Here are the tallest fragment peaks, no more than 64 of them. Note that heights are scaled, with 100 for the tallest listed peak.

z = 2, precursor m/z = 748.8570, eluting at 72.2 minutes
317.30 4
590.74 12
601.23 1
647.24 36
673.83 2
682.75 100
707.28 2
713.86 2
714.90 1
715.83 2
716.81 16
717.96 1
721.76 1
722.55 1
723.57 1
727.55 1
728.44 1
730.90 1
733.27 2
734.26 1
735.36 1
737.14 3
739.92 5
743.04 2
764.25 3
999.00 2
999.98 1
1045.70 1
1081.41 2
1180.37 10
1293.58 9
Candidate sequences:
1. (tmt)-EQNYSDDVLAN 90%
Elemental formula: C60[13C]4H98N15[15N]O25; Monoisotopic mass: 1495.6994 Da; Bonds covered: 5 of 10; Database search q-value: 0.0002; Source protein: Amyloid-beta precursor protein (App, P12023); Residues: 569-579; Species: Mus musculus; Termini: one end was not made by the enzyme
Ions assigned: 1180.37 is b8; 1293.58 is b9; 739.92 is p-H2O^2; 317.30 is y3; 764.25 is b4; 733.27 is y7; 1081.41 is b7; 734.26 is y7+i; 601.23 is b3

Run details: The biological source of the sample is Mus musculus. The study asks how loss of sacsin, the protein mutated in the inherited cerebellar ataxia ARSACS, causes cellular deficits. Sacsin knockout and wild type human SH-SY5Y cells and mouse primary cortical neurons were profiled by proteome, phosphoproteome, kinome and surfaceome analyses. The single run here is a TMT-multiplexed primary neuron proteome search result that combines both genotypes. The peptides come from proteins digested with trypsin. The peptide ions were fragmented by CID. Expect fragment mass errors of up to 0.5 m/z.